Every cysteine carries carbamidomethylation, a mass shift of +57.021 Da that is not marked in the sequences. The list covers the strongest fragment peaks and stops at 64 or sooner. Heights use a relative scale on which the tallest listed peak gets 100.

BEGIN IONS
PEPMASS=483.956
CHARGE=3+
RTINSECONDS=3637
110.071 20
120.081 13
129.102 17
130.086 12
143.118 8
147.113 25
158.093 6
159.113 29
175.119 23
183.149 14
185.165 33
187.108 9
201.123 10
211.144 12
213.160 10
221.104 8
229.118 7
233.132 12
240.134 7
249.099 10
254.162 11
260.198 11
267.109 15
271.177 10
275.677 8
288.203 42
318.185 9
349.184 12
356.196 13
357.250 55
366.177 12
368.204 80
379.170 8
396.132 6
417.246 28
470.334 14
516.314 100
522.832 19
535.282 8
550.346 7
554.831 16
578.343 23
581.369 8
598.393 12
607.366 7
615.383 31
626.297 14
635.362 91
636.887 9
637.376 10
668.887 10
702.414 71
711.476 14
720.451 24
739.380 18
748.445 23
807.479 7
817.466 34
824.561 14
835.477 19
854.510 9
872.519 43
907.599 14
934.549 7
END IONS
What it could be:
- RPNPLGLSVVELR (near certain)
Modified residues: none
Molecular formula: C64H112N20O18
Monoisotopic mass: 1448.8463 Da
Bonds covered: 11 of 12
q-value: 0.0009
Order taken from the database: R1-P2
Explained peaks: {"175.119": "y1", "288.203": "y2", "417.246": "y3", "516.314": "y4", "615.383": "y5", "702.414": "y6", "872.519": "y8", "254.162": "b2", "368.204": "b3", "233.132": "b4++", "578.343": "b5", "635.362": "b6", "318.185": "b6++", "748.445": "b7", "835.477": "b8", "934.549": "b9", "158.093": "y1-NH3", "271.177": "y2-NH3", "854.510": "y8-H2O", "817.466": "b8-H2O", "550.346": "a5", "607.366": "a6", "720.451": "a7", "807.479": "a8", "159.113": "internal SV-CO", "183.149": "internal PL-CO", "187.108": "internal SV", "201.123": "internal LS", "211.144": "internal PL", "229.118": "internal VE"}
Likely co-fragmented peptide: IVEHM[Oxidation]LLQLPLK, charge 3, m/z 483.96; its peaks: y1 147.113, b2 213.160, y2 260.198, y3 357.250, y4 470.334, y5 598.393, b5 626.297, y6 711.476, b6 739.380, y7 824.561

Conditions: Digestion protease: trypsin. Instrument: Orbitrap Exploris 480; fragmentation: HCD.